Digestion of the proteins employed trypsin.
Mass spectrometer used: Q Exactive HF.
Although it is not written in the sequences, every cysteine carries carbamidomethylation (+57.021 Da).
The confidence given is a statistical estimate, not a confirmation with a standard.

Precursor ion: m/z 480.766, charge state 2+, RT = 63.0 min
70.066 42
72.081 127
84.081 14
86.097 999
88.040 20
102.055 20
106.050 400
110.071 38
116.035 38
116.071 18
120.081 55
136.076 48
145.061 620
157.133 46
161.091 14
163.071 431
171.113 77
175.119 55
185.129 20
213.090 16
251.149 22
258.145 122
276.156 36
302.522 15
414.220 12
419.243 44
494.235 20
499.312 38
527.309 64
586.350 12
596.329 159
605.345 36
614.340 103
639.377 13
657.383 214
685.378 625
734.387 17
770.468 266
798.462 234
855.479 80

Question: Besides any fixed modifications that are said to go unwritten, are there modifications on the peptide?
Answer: No, none.

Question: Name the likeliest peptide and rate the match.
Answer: RAWLSALGS
Probability: 0.99

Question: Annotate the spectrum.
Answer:
86.097	L/I immonium
88.040	y(1)-H2O
106.050	y(1)
145.061	y(2)-H2O
157.133	AL-CO internal
163.071	y(2)
171.113	LG internal
185.129	AL internal
258.145	y(3)-H2O
276.156	y(3)
414.220	b(3)
419.243	b(8)-H2O^2
499.312	a(4)
527.309	b(4)
586.350	a(5)
596.329	b(5)-H2O
614.340	b(5)
657.383	a(6)
685.378	b(6)
770.468	a(7)
798.462	b(7)
855.479	b(8)

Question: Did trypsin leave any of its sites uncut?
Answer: It contains 1, located after R1.

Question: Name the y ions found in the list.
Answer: y1, y2 and y3.

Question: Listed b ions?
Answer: b3, b4, b5, b6, b7 and b8.

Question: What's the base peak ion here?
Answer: m/z 86.097 is L/I immonium: the immonium ion of leucine or isoleucine.